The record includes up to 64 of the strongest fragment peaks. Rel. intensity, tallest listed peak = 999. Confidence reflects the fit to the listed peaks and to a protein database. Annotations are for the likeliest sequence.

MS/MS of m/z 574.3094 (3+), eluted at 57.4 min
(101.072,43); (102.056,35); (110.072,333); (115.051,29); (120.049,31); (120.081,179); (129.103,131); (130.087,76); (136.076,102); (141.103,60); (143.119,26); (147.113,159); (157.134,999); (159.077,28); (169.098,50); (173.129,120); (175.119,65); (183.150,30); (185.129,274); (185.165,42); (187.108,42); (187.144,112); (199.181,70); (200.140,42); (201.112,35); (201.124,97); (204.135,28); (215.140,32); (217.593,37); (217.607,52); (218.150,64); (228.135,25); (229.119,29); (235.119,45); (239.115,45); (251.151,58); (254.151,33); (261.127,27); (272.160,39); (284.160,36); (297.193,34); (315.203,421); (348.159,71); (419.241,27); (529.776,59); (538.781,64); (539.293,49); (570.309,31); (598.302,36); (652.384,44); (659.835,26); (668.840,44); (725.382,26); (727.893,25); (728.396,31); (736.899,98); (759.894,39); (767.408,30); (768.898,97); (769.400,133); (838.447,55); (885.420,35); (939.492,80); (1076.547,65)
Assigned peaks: {"147.113": "y1 +K", "218.150": "y2 +A", "315.203": "y3 +P", "539.293": "y5 +SH", "652.384": "y6 +I", "767.408": "y7 +D", "838.447": "y8 +A", "939.492": "y9 +T", "1076.547": "y10 +H", "538.781": "y10(2+)", "668.840": "y12(2+) +M[Oxidation]L", "725.382": "y13(2+) +L", "768.898": "y14(2+) +S", "185.129": "b2 +AL", "272.160": "b3 +S", "129.103": "y1-18", "130.087": "y1-17", "200.140": "y2-18", "201.124": "y2-17", "297.193": "y3-18", "529.776": "y10-18(2+)", "659.835": "y12-18(2+)", "736.899": "y14-64(2+)", "759.894": "y14-18(2+)", "254.151": "b3-18", "157.134": "a2", "141.103": "int(PA-28)", "169.098": "int(PA)", "229.119": "int(DI)", "235.119": "int(HP)", "239.115": "int(HT)", "251.151": "int(LH)", "261.127": "int(LM[Oxidation])", "348.159": "int(SLM[Oxidation])", "110.072": "imm. H", "769.400": "y14(2+) 13C"}
Best hit: ALSLM[Oxidation]LHTADISHPAK (confident)
Molecular formula: C75H125N21O23S
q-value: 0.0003
Taxon: Homo sapiens

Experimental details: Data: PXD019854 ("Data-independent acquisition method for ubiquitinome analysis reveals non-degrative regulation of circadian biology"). Organism of origin: Homo sapiens. The sample: strain: U2OS; material: cells; treatment: MG132 (proteasome inhibitor); dose: 10 µM; time: 4 h; medium: DMEM with 10% fetal bovine serum; extract: diGly (K-ε-GG) antibody enrichment; fraction: pool P2. Digestion protease: trypsin. Tandem mass spectra were obtained on Q Exactive by means of HCD fragmentation.